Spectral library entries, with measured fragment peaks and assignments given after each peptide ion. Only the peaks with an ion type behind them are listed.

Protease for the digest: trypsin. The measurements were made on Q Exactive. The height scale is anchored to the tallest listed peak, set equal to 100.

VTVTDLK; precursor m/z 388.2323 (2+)
129.10	66	y1-H2O
130.09	32	y1-NH3
147.11	68	y1
173.13	100	a2
183.11	65	b2-H2O
201.12	70	b2
242.19	7	y2-H2O
260.20	95	y2
316.15	32	int VTD
375.23	14	y3
401.24	18	b4
417.20	40	int TVTD
458.26	13	y4-H2O
476.27	23	y4
575.34	56	y5
676.39	75	y6
Chance of being right: 0.99

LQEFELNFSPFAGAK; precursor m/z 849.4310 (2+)
101.07	5	Imm-Q
102.06	12	Imm-E
120.08	58	Imm-F
129.10	12	y1-H2O
147.11	14	y1
225.12	18	b2-NH3
228.14	6	int LN
235.11	42	int FS
242.15	77	b2
258.11	9	int QE
275.17	12	y3
277.12	29	int EF
316.17	12	int PFA
346.21	39	y4
371.19	25	b3
590.33	100	y6
677.36	29	y7
824.42	19	y8
938.48	12	y9
1051.54	9	y10
Chance of being right: 0.99